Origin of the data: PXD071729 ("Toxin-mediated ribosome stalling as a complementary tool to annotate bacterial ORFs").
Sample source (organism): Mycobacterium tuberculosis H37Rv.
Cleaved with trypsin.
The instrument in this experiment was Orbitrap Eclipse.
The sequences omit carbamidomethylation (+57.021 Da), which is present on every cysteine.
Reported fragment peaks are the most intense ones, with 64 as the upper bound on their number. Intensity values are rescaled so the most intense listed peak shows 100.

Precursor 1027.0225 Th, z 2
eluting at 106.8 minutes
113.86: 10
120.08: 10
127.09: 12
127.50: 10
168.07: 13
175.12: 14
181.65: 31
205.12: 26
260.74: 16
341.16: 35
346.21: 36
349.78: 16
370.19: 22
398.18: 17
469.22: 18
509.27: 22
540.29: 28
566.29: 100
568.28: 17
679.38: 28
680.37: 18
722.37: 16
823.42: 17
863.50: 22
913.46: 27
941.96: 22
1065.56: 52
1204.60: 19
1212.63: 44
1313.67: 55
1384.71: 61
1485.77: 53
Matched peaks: 346.21 -> y3 | 509.27 -> y4 | 566.29 -> y5 | 679.38 -> y6 | 863.50 -> y8 | 1065.56 -> y10 | 1212.63 -> y11 | 1313.67 -> y12 | 1384.71 -> y13 | 1485.77 -> y14 | 913.46 -> y17++ | 941.96 -> y18++ | 568.28 -> b6 | 722.37 -> b8-H2O | 341.16 -> PGW internal | 398.18 -> GPGW internal | 120.08 -> immonium F
Top hit: VAGPGWTATFSDALIGYAQK (confident)
Mods: none
Molecular formula: C95H141N23O28
Monoisotopic mass: 2052.0316 Da
Error: -0.6 ppm
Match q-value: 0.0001
From protein: 1-deoxy-D-xylulose-5-phosphate synthase (dxs, P9WNS3)
Position in protein: 311-330
Species: Mycobacterium tuberculosis
Residues the ladder does not order: V1-A2, P4-W6, S11-D12, A13-L14, A18-K20